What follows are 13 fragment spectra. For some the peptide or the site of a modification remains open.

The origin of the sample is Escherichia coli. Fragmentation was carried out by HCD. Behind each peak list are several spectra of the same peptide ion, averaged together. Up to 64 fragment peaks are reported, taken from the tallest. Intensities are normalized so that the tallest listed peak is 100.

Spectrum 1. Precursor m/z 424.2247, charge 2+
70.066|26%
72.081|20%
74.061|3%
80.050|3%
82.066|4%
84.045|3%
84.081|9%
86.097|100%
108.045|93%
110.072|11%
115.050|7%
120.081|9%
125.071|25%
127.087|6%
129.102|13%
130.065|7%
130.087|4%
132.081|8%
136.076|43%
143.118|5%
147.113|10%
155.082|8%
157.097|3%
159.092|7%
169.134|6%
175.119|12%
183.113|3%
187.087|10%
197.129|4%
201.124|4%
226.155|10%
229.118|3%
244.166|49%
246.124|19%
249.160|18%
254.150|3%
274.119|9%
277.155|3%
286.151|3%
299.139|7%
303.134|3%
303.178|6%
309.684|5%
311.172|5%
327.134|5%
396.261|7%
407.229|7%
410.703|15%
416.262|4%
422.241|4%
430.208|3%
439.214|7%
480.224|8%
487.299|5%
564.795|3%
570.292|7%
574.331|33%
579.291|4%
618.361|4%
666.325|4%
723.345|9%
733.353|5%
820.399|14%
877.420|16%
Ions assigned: 175.119 [y1 +R], 303.178 [y3 +GA], 416.262 [y4 +I], 487.299 [y5 +A], 574.331 [y6 +S], 274.119 [b2 +SW], 286.151 [y3-NH3], 246.124 [a2], 86.097 [immonium L/I], 159.092 [immonium W]
Proposed peptide: SWSAIGAR
Match probability: 99%
Other contenders: n/a

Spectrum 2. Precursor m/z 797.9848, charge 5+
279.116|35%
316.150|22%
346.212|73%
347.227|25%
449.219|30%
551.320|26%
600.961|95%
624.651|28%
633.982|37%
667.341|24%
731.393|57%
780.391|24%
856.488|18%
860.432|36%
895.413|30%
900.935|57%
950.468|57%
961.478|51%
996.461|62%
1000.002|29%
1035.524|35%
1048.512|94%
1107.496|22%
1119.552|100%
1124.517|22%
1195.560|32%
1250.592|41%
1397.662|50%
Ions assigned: 347.227 [y3 +LSK], 551.320 [y5 +GF], 780.391 [y7 +ND], 895.413 [y8 +D], 996.461 [y9 +T], 1124.517 [y10 +Q], 1195.560 [y11 +A], 856.488 [b8], 900.935 [b16^2], 600.961 [b16^3], 950.468 [b17^2 +V], 633.982 [b17^3], 1000.002 [b18^2 +V], 1035.524 [b19^2 +A]
Proposed peptide: TRVTLLGDYAHTHGYDVVAYGNTGTQAQTDNDGFLSK
Match probability: 90%
Other contenders: n/a

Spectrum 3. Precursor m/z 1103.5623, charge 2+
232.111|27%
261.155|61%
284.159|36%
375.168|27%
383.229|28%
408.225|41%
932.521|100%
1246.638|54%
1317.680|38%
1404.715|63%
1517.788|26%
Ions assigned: 261.155 [y3 +GGK], 408.225 [y4 +F], 932.521 [y9], 1246.638 [y12 +GQE], 1317.680 [y13 +A], 1404.715 [y14 +S], 1517.788 [y15 +L], 375.168 [b3 +TLC(+57.02)]
Proposed peptide: TLC(+57.02)VNTLSAGQEPLSNLFGGK
Match probability: 90%
Other contenders: n/a

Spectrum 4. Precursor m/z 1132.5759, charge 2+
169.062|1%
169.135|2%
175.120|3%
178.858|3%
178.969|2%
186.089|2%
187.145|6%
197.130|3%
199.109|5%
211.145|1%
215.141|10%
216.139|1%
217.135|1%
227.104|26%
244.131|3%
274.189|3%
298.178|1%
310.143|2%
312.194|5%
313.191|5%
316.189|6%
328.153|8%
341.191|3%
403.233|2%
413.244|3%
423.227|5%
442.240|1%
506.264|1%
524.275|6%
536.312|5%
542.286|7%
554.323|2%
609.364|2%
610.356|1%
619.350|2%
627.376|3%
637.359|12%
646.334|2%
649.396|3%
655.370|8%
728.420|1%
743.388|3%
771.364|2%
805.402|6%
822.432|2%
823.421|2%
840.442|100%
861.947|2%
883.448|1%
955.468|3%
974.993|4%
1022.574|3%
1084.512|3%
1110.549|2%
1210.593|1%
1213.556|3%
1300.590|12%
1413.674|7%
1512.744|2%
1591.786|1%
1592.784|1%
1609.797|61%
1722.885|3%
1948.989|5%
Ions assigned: 175.120 [y1 +R], 274.189 [y2 +V], 403.233 [y3 +E], 646.334 [y5 +GW], 743.388 [y6 +P], 840.442 [y7 +P], 955.468 [y8 +D], 1084.512 [y9 +E], 1213.556 [y10 +E], 1300.590 [y11 +S], 1413.674 [y12 +L], 1512.744 [y13 +V], 1609.797 [y14 +P], 805.402 [y14^2], 1722.885 [y15 +I], 861.947 [y15^2], 1948.989 [y17 +PE], 974.993 [y17^2], 215.141 [b2 +TL], 316.189 [b3 +T], 413.244 [b4 +P], 542.286 [b5 +E], 655.370 [b6 +I], 822.432 [y7-H2O], 823.421 [y7-NH3], 1591.786 [y14-H2O], 1592.784 [y14-NH3], 197.130 [b2-H2O], 298.178 [b3-H2O], 524.275 [b5-H2O], 637.359 [b6-H2O], 187.145 [a2], 627.376 [a6], 199.109 [int(TP)], 211.145 [int(IP)], 227.104 [int(PE)], 310.143 [int(DPP)], 312.194 [int(LTP)], 328.153 [int(TPE)], 536.312 [int(PEIPV)], 649.396 [int(PEIPVL)]
Proposed peptide: TLTPEIPVLSEEDPPGWEVR
Match probability: 99%
Other contenders: n/a

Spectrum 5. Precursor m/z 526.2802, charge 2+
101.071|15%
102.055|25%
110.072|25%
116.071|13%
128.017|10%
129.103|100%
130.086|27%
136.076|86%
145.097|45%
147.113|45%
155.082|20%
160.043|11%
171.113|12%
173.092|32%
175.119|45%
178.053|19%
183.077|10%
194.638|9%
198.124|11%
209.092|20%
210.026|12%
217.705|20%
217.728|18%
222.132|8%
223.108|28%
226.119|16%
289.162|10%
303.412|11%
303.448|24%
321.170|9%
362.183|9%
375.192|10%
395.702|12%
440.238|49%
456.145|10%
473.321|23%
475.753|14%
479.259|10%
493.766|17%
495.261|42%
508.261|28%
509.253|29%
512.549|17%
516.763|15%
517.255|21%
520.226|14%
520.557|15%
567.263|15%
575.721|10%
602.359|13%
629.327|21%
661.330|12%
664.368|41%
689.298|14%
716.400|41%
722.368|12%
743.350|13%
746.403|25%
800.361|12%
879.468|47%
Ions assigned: 147.113 [y1 +K], 473.321 [y4 +VAR], 602.359 [y5 +E], 716.400 [y6 +N], 879.468 [y7 +Y], 440.238 [y7^2], 475.753 [y8^2 +A], 173.092 [b2 +TA], 129.103 [y1-H2O], 130.086 [y1-NH3], 155.082 [b2-H2O], 145.097 [a2], 102.055 [immonium E], 136.076 [immonium Y]
Proposed peptide: TAYNEVARK
Match probability: 99%
Other contenders: n/a

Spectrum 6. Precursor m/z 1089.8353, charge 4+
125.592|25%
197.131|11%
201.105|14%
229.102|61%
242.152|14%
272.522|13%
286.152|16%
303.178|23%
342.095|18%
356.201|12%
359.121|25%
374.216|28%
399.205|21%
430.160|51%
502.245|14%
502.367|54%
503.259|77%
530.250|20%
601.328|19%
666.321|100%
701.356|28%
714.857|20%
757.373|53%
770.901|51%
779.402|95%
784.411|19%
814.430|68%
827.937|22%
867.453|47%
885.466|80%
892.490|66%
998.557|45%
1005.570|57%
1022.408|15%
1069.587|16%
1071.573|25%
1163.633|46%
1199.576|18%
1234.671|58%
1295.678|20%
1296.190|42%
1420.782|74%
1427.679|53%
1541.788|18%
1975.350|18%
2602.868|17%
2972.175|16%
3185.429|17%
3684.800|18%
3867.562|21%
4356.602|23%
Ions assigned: 303.178 [y2 +QR], 374.216 [y3 +A], 503.259 [y4 +E], 666.321 [y5 +Y], 779.402 [y6 +L], 892.490 [y7 +I], 1005.570 [y8 +L], 1163.633 [y10 +SA], 1234.671 [y11 +A], 1420.782 [y13 +SV], 1295.678 [y24^2], 701.356 [b7], 814.430 [b8 +L], 885.466 [b9 +A], 998.557 [b10 +L], 1069.587 [b11 +A], 1427.679 [b14 +DQD], 286.152 [y2-NH3], 356.201 [y3-H2O], 867.453 [b9-H2O], 201.105 [int(PM-CO)], 229.102 [int(PM)], 359.121 [int(DQD)], 399.205 [int(PMIG)], 430.160 [int(ADQD)], 530.250 [int(PMIGM)], 1296.190 [y24^2 isotope]
Proposed peptide: TGITQEALALADQDIIIPMIGMVQSLNVSVASALILYEAQR
Match probability: 90%
Other contenders: n/a

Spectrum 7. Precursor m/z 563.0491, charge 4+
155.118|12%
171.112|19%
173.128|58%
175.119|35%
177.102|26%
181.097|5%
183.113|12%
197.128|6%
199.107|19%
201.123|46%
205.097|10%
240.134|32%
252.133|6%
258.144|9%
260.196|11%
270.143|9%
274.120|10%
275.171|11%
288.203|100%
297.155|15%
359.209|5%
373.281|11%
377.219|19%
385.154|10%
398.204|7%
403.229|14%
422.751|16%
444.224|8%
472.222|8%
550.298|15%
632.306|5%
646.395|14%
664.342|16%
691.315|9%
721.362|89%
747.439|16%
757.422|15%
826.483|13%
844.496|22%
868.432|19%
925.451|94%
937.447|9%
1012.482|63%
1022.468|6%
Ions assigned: 260.196 [y2 +LK], 373.281 [y3 +L], 646.395 [y5 +C(+57.02)I], 747.439 [y6 +T], 844.496 [y7 +P], 422.751 [y7^2], 199.107 [b2 +TP], 270.143 [b3 +A], 398.204 [b4 +Q], 632.306 [b12^2], 826.483 [y7-H2O], 181.097 [b2-H2O], 252.133 [b3-H2O], 171.112 [a2]
Proposed peptide: TPAQFVGYRGDAAAPTC(+57.02)ILLK
Match probability: 90%
Other contenders: n/a

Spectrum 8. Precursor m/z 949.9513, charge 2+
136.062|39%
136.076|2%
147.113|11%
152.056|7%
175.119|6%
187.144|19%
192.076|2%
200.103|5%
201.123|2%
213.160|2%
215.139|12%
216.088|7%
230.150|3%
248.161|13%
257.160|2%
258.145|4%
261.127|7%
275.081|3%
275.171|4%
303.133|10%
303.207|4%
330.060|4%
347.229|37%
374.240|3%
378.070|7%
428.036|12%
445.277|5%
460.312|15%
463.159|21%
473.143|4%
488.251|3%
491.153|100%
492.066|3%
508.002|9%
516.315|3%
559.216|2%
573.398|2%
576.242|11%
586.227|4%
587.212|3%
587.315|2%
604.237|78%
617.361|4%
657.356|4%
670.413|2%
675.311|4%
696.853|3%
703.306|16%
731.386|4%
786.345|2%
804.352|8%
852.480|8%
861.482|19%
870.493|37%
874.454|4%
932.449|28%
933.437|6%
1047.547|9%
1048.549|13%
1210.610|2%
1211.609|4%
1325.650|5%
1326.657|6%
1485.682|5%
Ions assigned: 147.113 [y1 +K], 275.171 [y2 +Q], 374.240 [y3 +V], 445.277 [y4 +A], 516.315 [y5 +A], 617.361 [y6 +T], 861.482 [y8 +PF], 1047.547 [y10 +GE], 1210.610 [y11 +Y], 215.139 [b2 +TI], 257.160 [y2-H2O], 258.145 [y2-NH3], 187.144 [a2], 136.076 [immonium Y]
Proposed peptide: TIAQC(+57.02)N(+0.98)YGEPFTAAVQK
Match probability: 99%
Other contenders: n/a

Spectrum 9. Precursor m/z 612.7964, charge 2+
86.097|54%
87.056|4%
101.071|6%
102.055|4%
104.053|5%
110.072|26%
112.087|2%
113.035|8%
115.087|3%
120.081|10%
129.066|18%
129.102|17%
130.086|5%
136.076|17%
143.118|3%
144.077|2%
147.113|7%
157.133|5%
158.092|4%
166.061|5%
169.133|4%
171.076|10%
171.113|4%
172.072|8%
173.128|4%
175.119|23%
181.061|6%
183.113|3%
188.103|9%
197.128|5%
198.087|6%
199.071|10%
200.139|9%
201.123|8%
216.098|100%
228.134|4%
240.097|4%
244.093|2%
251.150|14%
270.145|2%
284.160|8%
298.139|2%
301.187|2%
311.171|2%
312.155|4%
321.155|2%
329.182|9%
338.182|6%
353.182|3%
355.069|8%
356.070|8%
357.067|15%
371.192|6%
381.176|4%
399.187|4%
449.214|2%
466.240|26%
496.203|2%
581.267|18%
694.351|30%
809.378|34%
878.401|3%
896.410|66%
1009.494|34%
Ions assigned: 175.119 [y1 +R], 338.182 [y2 +Y], 466.240 [y3 +Q], 581.267 [y4 +D], 694.351 [y5 +L], 809.378 [y6 +D], 896.410 [y7 +S], 1009.494 [y8 +L], 216.098 [b2 +TN], 329.182 [b3 +L], 158.092 [y1-NH3], 321.155 [y2-NH3], 449.214 [y3-NH3], 878.401 [y7-H2O], 198.087 [b2-H2O], 199.071 [b2-NH3], 311.171 [b3-H2O], 312.155 [b3-NH3], 399.187 [b4-NH3], 188.103 [a2], 301.187 [a3], 173.128 [int(LS-CO)], 183.113 [int(LS-H2O)], 200.139 [int(NL-CO)], 201.123 [int(LS)], 228.134 [int(NL)], 244.093 [int(DQ)], 86.097 [immonium L/I], 87.056 [immonium N], 101.071 [immonium Q], 112.087 [immonium R-NH3], 136.076 [immonium Y]
Proposed peptide: TNLSDLDQYR
Match probability: 99%
Other contenders: n/a

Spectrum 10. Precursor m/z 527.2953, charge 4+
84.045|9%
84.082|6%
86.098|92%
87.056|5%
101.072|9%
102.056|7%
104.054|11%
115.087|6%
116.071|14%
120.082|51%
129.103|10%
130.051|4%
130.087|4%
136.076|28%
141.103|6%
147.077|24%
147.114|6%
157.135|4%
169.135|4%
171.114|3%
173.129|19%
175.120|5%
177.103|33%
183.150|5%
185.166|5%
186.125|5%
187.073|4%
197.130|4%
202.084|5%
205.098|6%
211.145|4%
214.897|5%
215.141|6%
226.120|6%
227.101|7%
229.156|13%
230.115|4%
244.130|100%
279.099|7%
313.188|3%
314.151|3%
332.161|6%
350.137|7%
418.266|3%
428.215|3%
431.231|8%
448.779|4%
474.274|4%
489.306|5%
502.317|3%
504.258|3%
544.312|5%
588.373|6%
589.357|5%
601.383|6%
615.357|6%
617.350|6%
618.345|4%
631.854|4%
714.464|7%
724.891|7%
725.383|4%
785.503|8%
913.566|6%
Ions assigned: 147.114 [y1 +K], 418.266 [y4 +ASI], 489.306 [y5 +A], 588.373 [y6 +V], 504.258 [b4], 617.350 [b5 +L], 129.103 [y1-H2O], 130.087 [y1-NH3], 589.357 [a5], 230.115 [int(AAS)], 350.137 [int(FSN(+0.98))], 84.082 [immonium K-NH3], 86.098 [immonium L/I], 120.082 [immonium F], 136.076 [immonium Y], 618.345 [b5 isotope]
Proposed peptide: SRPYLFSN(+0.98)SLAPAIVAASIK
Match probability: 90%
Other contenders: n/a

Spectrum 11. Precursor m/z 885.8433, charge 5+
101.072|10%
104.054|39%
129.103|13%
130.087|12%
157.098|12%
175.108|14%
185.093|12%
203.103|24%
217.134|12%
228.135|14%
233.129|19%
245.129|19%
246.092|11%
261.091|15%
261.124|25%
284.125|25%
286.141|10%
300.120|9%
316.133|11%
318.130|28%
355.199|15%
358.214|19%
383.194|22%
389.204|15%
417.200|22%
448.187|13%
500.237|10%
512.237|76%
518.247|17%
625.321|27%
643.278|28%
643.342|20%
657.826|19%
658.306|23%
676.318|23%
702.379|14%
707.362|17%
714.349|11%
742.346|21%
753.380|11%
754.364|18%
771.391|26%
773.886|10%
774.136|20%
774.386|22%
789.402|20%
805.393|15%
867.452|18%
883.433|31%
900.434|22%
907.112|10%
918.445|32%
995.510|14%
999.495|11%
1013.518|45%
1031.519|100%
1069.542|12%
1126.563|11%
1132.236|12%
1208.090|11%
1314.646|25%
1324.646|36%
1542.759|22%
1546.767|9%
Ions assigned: 702.379 [y6], 1324.646 [y22^2], 883.433 [y22^3], 907.112 [y23^3 +A], 1546.767 [y26^2 +PYL], 1031.519 [y26^3], 203.103 [b2 +TT], 448.187 [b4 +MN], 805.393 [b7 +PFL], 129.103 [y1-H2O], 130.087 [y1-NH3], 185.093 [b2-H2O], 316.133 [b3-H2O], 175.108 [a2], 358.214 [int(PFL)], 101.072 [immonium Q], 104.054 [immonium M]
Proposed peptide: TTMNPFLVQSTLPYLAPHFDQIANHHYRPAFDEGIQQK
Match probability: 60%
Other contenders: n/a

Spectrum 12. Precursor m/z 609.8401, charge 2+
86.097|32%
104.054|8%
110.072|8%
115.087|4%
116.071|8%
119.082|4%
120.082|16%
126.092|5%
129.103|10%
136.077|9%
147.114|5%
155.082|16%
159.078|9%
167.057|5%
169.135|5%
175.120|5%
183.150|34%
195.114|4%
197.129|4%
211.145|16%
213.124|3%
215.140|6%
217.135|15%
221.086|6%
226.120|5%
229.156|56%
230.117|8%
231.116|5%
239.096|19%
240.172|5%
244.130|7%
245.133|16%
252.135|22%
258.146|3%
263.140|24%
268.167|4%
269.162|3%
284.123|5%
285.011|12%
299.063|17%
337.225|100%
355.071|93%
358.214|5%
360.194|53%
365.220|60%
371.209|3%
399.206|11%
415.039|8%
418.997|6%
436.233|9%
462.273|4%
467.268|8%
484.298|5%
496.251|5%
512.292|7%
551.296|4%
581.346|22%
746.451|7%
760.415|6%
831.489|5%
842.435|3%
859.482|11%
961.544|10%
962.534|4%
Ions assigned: 147.114 [y1 +K], 746.451 [y6], 961.544 [y9 +GGT], 159.078 [b2 +TG], 258.146 [b3 +V], 129.103 [y1-H2O], 86.097 [immonium L/I], 120.082 [immonium F], 962.534 [y9 isotope]
Proposed peptide: TGVGGTPLFIEK
Match probability: 90%
Other contenders: n/a

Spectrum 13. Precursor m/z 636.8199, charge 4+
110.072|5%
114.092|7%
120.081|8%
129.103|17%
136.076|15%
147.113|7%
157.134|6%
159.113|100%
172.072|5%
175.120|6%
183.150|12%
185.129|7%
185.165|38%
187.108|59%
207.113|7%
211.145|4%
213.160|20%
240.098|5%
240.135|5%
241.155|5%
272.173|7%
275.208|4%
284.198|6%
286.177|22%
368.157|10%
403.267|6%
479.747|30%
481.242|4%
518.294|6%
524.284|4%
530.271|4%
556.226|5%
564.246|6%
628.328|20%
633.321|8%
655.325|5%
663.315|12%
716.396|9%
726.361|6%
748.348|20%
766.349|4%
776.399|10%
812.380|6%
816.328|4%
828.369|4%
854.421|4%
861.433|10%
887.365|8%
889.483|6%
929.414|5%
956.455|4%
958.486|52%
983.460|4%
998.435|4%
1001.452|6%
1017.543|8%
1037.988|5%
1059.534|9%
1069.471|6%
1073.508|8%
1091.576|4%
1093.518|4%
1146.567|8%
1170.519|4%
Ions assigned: 147.113 [y1 +K], 275.208 [y2 +K], 403.267 [y3 +Q], 518.294 [y4 +D], 633.321 [y5 +D], 748.348 [y6 +D], 861.433 [y7 +I], 958.486 [y8 +P], 479.747 [y8^2], 1059.534 [y9 +T], 530.271 [y9^2], 1146.567 [y10 +S], 1037.988 [y19^2], 1073.508 [y20^2 +A], 187.108 [b2 +SV], 286.177 [b3 +V], 129.103 [y1-H2O], 159.113 [a2], 157.134 [int(IA-CO)], 183.150 [int(PI-CO)], 185.129 [int(IA)], 185.165 [int(VI-CO)], 211.145 [int(PI)], 213.160 [int(VI)], 284.198 [int(VIA)], 556.226 [int(PIDDD)], 110.072 [immonium H], 136.076 [immonium Y]
Proposed peptide: SVVIAYGGDHATNLSTPIDDDQKK
Match probability: 99%
Other contenders: n/a